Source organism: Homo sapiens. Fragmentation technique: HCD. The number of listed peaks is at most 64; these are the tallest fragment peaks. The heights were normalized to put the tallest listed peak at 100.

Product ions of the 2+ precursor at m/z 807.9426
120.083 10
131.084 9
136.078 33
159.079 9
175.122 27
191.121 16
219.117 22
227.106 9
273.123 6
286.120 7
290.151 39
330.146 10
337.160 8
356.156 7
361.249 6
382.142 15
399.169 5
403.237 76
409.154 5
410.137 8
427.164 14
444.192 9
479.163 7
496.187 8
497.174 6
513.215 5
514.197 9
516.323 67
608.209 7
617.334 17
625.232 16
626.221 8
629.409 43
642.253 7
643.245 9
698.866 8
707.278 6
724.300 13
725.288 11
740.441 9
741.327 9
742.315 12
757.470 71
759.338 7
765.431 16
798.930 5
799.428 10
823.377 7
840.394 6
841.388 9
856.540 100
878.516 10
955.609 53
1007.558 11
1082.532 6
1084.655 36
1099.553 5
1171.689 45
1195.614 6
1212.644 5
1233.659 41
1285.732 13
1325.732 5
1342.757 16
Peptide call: SANGNSEVVKLLLDR
Confidence: 99%
Next best: nothing close
PTMs: none
Formula: C68H119N21O24
Precursor error: -1.9 ppm
Backbone bonds with an ion: 10 of 14
Neutral mass: 1613.871 Da
Stretches of unproven order: S1-A2, S6-V8, V9-K10
Marked peaks: 175.122 is y1; 290.151 is y2; 403.237 is y3; 516.323 is y4; 629.409 is y5; 159.079 is b2; 273.123 is b3; 330.146 is b4; 444.192 is b5; 759.338 is b8; 427.164 is b5-NH3; 513.215 is b6-H2O; 514.197 is b6-NH3; 642.253 is b7-H2O; 643.245 is b7-NH3; 741.327 is b8-H2O; 742.315 is b8-NH3; 840.394 is b9-H2O; 841.388 is b9-NH3; 131.084 is a2; 286.120 is internal NGN